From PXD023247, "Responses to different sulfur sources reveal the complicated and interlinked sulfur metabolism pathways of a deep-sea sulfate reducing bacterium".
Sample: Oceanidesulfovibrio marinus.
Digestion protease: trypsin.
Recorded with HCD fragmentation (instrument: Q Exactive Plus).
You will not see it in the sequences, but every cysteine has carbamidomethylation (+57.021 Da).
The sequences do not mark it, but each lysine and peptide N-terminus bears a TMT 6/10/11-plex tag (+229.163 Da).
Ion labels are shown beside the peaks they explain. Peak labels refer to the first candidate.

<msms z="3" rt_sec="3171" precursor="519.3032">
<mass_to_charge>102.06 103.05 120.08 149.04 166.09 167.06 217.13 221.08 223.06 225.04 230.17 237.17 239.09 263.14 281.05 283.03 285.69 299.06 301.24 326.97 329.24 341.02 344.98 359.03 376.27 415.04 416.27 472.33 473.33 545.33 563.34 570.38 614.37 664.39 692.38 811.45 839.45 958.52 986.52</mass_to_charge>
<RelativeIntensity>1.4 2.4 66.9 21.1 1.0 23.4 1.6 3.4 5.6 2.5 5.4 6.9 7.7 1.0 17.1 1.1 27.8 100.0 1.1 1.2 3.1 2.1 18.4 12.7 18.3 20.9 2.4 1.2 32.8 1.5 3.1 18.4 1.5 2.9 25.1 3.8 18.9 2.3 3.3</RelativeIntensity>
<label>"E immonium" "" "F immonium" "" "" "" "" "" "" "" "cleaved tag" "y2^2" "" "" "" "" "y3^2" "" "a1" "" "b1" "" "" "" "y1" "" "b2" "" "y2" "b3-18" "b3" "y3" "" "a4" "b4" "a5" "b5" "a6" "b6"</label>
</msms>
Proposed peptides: {"VSFEFFPPK": 0.99}
Formula: C72[13C]8H116N12[15N]2O17 | Monoisotopic mass: 1554.8852 Da | Matched intensity: 50% | Backbone bonds with an ion: 8 of 8 | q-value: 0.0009 | Taxon: Oceanidesulfovibrio marinus | Specificity: one end was not made by the enzyme | Residues whose order the peaks leave open: none